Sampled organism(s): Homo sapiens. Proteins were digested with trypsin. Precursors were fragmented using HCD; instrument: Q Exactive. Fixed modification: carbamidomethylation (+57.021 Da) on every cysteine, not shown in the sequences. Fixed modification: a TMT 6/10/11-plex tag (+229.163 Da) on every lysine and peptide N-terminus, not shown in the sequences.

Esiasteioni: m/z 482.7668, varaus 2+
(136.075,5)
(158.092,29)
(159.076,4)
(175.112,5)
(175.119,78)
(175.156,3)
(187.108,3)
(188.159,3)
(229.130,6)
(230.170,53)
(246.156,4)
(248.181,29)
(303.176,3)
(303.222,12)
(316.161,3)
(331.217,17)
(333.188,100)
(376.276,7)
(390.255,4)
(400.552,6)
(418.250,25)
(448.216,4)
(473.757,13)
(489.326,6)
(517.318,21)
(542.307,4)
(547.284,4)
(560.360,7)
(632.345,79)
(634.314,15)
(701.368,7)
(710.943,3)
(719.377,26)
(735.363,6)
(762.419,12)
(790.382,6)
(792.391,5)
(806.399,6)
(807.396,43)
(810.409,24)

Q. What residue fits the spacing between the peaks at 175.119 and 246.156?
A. With a residue mass of 71.037, alanine (A) matches the gap of 71.037.

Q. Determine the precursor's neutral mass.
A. 963.519 Da; that is (m/z − 1.00728) times 2.

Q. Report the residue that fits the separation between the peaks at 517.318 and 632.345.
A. The interval measures 115.027 and matches aspartate (D), residue mass 115.027.

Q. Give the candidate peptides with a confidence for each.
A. TSVDSAR
Confidence: confident

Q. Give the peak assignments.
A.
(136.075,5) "?"
(158.092,29) "y1-NH3"
(159.076,4) "SA internal"
(175.112,5) "?"
(175.119,78) "y1"
(175.156,3) "?"
(187.108,3) "SV internal"
(188.159,3) "?"
(229.130,6) "y2-NH3"
(230.170,53) "whole tag"
(246.156,4) "y2"
(248.181,29) "?"
(303.176,3) "?"
(303.222,12) "a1"
(316.161,3) "y3-NH3"
(331.217,17) "b1"
(333.188,100) "y3"
(376.276,7) "?"
(390.255,4) "a2"
(400.552,6) "?"
(418.250,25) "b2"
(448.216,4) "y4"
(473.757,13) "parent-H2O++"
(489.326,6) "a3"
(517.318,21) "b3"
(542.307,4) "?"
(547.284,4) "y5"
(560.360,7) "?"
(632.345,79) "b4"
(634.314,15) "y6"
(701.368,7) "b5-H2O"
(710.943,3) "?"
(719.377,26) "b5"
(735.363,6) "?"
(762.419,12) "?"
(790.382,6) "?"
(792.391,5) "?"
(806.399,6) "?"
(807.396,43) "?"
(810.409,24) "?"

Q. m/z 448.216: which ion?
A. That's y4 at m/z 448.216, in other words the last 4 residues (DSAR), charge 1+.

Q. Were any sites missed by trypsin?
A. The peptide contains none.